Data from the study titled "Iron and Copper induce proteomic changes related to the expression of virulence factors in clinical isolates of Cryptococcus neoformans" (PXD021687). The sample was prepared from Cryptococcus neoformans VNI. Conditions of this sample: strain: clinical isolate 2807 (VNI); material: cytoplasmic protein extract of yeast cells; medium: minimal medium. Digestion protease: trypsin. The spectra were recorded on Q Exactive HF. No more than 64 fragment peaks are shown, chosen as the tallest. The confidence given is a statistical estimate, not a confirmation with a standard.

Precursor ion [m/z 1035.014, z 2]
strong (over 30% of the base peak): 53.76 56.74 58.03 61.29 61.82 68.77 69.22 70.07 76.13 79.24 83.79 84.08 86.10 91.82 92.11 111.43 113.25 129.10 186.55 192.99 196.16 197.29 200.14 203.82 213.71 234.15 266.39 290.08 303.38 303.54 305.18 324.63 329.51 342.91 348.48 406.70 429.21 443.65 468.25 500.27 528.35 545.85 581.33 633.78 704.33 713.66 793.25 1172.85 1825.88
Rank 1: GDKQQFIDDLEQALYASK
ID confidence: 90%
Monoisotopic mass: 2068.0113 Da | Protein: 6-phosphogluconate dehydrogenase, decarboxylating (CNAG_07561, J9VI11) | Taxon: Cryptococcus neoformans | Order not shown by the fragments: G1-Q4, Q5-F6, I7-A13, S17-K18
Peak annotations:
K-NH3 immonium 84.08
L/I immonium 86.10
y1-H2O 129.10
y2 234.15
y3 305.18
b4 429.21
y4 468.25
y5 581.33
b6 704.33